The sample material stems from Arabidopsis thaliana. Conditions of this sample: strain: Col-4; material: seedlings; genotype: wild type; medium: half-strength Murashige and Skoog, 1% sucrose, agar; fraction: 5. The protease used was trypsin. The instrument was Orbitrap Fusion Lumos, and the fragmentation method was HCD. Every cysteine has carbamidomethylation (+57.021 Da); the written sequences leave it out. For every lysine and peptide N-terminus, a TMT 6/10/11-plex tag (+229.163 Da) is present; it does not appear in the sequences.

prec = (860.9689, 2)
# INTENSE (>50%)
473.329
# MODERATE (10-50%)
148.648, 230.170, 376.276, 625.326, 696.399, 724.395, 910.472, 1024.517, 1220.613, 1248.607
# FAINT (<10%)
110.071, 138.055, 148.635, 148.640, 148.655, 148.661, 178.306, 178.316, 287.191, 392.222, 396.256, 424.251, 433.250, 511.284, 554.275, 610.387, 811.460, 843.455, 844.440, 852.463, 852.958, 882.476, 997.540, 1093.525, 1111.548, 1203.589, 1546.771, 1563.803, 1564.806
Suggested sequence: GHSNVWNSHPK, probability 99%
Molecular formula: C71[13C]8H119N21[15N]2O20
Share of listed intensity explained: 77%
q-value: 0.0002
Observed mass: 1719.923 Da
Peaks accounted for: 473.329 y2, 230.170 cleaved tag, 625.326 b4, 724.395 b5, 1024.517 b7, 376.276 y1, 696.399 a5, 1248.607 b9, 1220.613 a9, 910.472 b6, 1111.548 b8, 997.540 y6, 287.191 b1, 424.251 b2, 852.958 precursor-NH3++ iso1, 110.071 H immonium, 396.256 a2, 511.284 b3, 610.387 y3, 811.460 y5, 852.463 precursor-NH3++, 882.476 a6